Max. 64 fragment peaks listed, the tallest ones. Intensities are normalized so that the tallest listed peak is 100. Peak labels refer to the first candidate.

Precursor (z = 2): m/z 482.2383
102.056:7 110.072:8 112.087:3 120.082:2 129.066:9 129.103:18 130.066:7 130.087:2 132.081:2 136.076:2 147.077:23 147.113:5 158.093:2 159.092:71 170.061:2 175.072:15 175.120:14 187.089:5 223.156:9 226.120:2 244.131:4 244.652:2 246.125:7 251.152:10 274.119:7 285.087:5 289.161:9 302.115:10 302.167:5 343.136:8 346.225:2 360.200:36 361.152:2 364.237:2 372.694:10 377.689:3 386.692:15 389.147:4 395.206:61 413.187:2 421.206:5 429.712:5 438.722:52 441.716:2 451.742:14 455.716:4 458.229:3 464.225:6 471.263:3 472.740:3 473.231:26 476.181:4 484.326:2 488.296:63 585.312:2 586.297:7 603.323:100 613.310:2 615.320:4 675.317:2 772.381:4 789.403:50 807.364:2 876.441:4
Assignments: y5 603.323, imm. W 159.092, y4 488.296, y6++ 395.206, y7++ 438.722, y6 789.403, y3 360.200, parent-H2O++ 473.231, a2 147.077, b2 175.072, y6-NH3++ 386.692, y1 175.120, int. WD 302.115, y2 289.161, int. SW 274.119, y5-NH3 586.297, int. SW-CO 246.125, y7-H2O++ 429.712, y5++ 302.167, b4 476.181, y7 876.441, y6-NH3 772.381, int. SWD 389.147, int. DK 244.131, imm. R-NH3 112.087, y5-H2O 585.312, y4++ 244.652, b6 675.317, b3 361.152, y1-NH3 158.093
Best match: SSWDKANR (prob. 99%)
Share of listed intensity explained: 78% | Measured neutral mass: 962.462 Da

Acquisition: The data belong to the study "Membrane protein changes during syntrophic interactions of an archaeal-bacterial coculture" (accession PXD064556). Species in the dataset: Nitratidesulfovibrio vulgaris str. Hildenborough and Methanococcus maripaludis S2. Sample conditions: material: whole cells; medium: CCMA medium, anaerobic, 37 °C; time: stationary phase. The proteins had been digested by trypsin. Fragmentation by HCD; spectra measured on Orbitrap Exploris 480.